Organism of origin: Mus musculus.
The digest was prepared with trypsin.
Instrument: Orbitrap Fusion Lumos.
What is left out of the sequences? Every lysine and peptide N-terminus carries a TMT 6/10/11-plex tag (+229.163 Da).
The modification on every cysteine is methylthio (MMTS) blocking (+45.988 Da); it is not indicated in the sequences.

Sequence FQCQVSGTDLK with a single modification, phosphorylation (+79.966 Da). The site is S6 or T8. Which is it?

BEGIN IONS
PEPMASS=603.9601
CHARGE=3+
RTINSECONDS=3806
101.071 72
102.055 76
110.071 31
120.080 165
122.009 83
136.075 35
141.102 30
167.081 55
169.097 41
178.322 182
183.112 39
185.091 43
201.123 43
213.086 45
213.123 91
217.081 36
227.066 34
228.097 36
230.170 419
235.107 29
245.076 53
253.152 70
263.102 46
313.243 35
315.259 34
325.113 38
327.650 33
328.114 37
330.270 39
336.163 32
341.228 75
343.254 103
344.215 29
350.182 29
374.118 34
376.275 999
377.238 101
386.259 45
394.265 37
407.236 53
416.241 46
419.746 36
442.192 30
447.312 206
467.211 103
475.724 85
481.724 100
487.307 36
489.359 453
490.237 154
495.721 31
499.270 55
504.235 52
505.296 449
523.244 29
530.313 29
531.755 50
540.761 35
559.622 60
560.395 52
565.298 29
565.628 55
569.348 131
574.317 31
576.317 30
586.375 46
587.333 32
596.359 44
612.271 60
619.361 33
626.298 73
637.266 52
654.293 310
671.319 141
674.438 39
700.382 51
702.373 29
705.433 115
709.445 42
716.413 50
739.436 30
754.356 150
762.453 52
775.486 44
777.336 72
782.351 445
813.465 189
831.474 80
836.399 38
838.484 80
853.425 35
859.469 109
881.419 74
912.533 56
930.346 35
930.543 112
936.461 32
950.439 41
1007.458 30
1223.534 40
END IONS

The ion evidence from y4 at 705.433 and y5 at 762.453 matches a modified S6 and not a modification on T8. The modified residue is S6: FQCQVS(ph)GTDLK.

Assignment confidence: 0.99
Annotated peaks:
  101.071 Q immonium
  120.080 F immonium
  217.081 int. TD
  230.170 whole tag
  344.215 y4-H2O++
  376.275 y1
  377.238 b1
  416.241 y6-H3PO4++
  489.359 y2
  505.296 b2
  586.375 y3-H2O
  626.298 a3
  637.266 b3-NH3
  654.293 b3
  705.433 y4
  754.356 a4
  762.453 y5
  782.351 b4
  831.474 y6-H3PO4
  853.425 a5
  881.419 b5
  930.543 y7-H3PO4
  950.439 b6-H3PO4
  1007.458 b7-H3PO4
  1223.534 b9-H3PO4